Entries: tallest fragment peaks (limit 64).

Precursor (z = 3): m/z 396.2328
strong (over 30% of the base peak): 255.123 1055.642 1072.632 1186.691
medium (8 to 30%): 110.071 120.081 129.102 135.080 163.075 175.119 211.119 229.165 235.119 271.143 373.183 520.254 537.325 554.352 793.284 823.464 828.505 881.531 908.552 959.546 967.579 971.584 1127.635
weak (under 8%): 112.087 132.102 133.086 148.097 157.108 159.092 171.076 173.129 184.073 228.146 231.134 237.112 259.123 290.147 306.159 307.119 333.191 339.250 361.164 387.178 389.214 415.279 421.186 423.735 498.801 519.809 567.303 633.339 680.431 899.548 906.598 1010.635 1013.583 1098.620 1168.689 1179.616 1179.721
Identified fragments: 112.087 -> immonium R-NH3, 211.119 -> b2-NH3, 228.146 -> b2, 306.159 -> y2, 421.186 -> y3, 423.735 -> y7++, 520.254 -> y4, 537.325 -> b5-NH3, 554.352 -> b5, 633.339 -> y5, 881.531 -> b8, 959.546 -> y8, 1098.620 -> y9-NH3, 1186.691 -> precursor
Assignment: ARLGRIVDRM [secure, 99%]
PTMs: none; Calculated monoisotopic mass: 1185.6764 Da; Precursor mass error: +0.1 ppm; Explained intensity: 22%; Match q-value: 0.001; Species: Homo sapiens; Order taken from the database: A1-R2, G4-R5, R9-M10

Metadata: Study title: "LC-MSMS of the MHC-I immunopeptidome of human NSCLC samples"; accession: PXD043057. The sample comes from Homo sapiens. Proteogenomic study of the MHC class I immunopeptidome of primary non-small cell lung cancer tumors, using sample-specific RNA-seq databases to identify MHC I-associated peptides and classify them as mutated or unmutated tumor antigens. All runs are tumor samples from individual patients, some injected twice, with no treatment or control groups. Conditions of this sample: material: lung tumor tissue; clinical group: non-small cell lung carcinoma; extract: MHC class I immunoprecipitation (W6/32), eluted peptides. The spectra come from peptides that were not subjected to protease digestion. Analysis was carried out on orbitrap.